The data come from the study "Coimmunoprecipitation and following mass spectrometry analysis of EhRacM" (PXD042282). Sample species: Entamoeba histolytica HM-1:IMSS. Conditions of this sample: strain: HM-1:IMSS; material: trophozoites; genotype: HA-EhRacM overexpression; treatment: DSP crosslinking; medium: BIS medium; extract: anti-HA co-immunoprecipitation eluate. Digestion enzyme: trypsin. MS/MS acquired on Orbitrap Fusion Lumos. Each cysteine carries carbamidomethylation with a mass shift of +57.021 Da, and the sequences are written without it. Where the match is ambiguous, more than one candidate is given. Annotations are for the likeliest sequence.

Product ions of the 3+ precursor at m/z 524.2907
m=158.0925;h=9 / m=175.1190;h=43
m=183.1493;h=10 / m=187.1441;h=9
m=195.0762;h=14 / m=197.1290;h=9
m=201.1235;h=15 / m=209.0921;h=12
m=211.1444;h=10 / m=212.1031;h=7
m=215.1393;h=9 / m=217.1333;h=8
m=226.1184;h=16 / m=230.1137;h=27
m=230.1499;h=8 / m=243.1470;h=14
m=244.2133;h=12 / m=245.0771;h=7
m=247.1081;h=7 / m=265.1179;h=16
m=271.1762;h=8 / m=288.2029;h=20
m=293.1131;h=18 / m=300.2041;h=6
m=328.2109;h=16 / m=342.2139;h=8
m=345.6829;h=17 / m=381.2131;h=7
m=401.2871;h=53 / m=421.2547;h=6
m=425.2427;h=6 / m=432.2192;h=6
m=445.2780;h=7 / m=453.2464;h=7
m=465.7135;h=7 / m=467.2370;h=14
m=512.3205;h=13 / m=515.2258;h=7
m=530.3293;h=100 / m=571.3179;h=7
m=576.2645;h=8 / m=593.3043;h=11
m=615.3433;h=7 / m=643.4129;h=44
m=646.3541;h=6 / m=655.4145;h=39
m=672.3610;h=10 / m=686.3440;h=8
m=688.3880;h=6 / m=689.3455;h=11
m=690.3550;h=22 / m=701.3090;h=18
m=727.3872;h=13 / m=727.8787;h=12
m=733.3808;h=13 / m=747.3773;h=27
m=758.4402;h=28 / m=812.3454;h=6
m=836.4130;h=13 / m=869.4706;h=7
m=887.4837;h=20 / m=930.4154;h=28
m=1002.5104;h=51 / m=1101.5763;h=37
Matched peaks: 175.1190 [y(1) +R] | 421.2547 [y(3) +FV] | 593.3043 [y(5) +GD] | 690.3550 [y(6) +P] | 345.6829 [y(6)^2] | 747.3773 [y(7) +G] | 230.1499 [b(2) +TK] | 158.0925 [y(1)-17]
Best candidate: TKPSPVTLGPGDFVR (good)
Modifications: none
Formula: C71H115N19O21
Precursor mass error: -0.8 ppm
Matched intensity: 14%
Bond coverage: 6 of 14
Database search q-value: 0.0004
Protein: Coatomer subunit beta (EHI_088220, A0A8U0WPB4)
Organism: Entamoeba histolytica
Order not shown by the fragments: T1-K2, P3-L8, G11-D12, F13-V14
Likely interfering peptide: TQNKVDEDLELLR/3 at m/z 524.95, with 230.1137 [b(2)] | 288.2029 [y(2)] | 401.2871 [y(3)] | 530.3293 [y(4)] | 571.3179 [b(5)] | 643.4129 [y(5)] | 686.3440 [b(6)] | 758.4402 [y(6)] | 887.4837 [y(7)] | 930.4154 [b(8)] | 1002.5104 [y(8)] | 1101.5763 [y(9)]